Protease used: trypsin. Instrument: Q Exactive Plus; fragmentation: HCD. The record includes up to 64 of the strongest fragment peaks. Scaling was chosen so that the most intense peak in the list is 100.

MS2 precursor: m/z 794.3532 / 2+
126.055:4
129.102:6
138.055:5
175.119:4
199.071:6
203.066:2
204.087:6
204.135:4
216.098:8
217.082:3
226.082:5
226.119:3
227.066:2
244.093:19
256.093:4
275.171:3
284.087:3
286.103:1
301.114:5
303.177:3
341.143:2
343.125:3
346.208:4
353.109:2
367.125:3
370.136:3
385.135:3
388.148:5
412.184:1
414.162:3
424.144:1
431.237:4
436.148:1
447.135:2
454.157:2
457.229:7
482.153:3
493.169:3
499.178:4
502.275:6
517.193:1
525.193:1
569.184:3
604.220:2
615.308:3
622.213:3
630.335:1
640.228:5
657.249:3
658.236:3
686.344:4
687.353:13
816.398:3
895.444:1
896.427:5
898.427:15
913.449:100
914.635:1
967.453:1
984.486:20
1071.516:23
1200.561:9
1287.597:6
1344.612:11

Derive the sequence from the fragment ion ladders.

Neutral precursor mass: 1586.692 Da, from m/z 794.3532 at charge 2+.

y ladder, starting at 19.018 for water plus a proton, read from the C-terminus:
y1 175.119: +156.101 = R
y2 303.177: +128.058 = Q
y3 431.237: +128.060 = Q
y4 502.275: +71.038 = A
y5 630.335: +128.060 = Q
y6 687.353: +57.018 = G
y7 816.398: +129.045 = E
y8 913.449: +97.051 = P
y9 984.486: +71.037 = A
y10 1071.516: +87.030 = S
y11 1200.561: +129.045 = E
y12 1287.597: +87.036 = S
y13 1344.612: +57.015 = G
Last y -> MH+ (whole peptide): 243.09 = possibly D + Q, or E + N, or G + W

b-ion ladder, read starting at the N-terminus, from a single proton (1.007):
b2 244.093: +243.086 = possibly D + Q, or E + N, or G + W
b3 301.114: +57.021 = G
b4 388.148: +87.034 = S
b5 517.193: +129.045 = E
b6 604.220: +87.027 = S

These singly charged ions give only part of the sequence: {243.086}GSESAPEGQAQQR.

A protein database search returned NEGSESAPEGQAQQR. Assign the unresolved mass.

NE weighs 243.086, for the gap of 243.086.
The whole peptide comes to 1586.692 Da, against 1586.692 measured.

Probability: 0.99
Interpreted peaks: y1+ (175.119); y2+ (303.177); y3+ (431.237); y4+ (502.275); y5+ (630.335); y6+ (687.353); y7+ (816.398); y8+ (913.449); y8++ (457.229); y9+ (984.486); y10+ (1071.516); y11+ (1200.561); y12+ (1287.597); y13+ (1344.612); b2+ (244.093); b3+ (301.114); b4+ (388.148); b5+ (517.193); b6+ (604.220); y8-H2O+ (895.444); y8-NH3+ (896.427); y9-NH3+ (967.453); b2-H2O+ (226.082); b2-NH3+ (227.066); b3-NH3+ (284.087); b4-H2O+ (370.136); b5-H2O+ (499.178); b7-H2O+ (657.249); b7-NH3+ (658.236); a2+ (216.098); internal-SE-H2O (199.071); internal-SE (217.082); internal-PEGQ (412.184)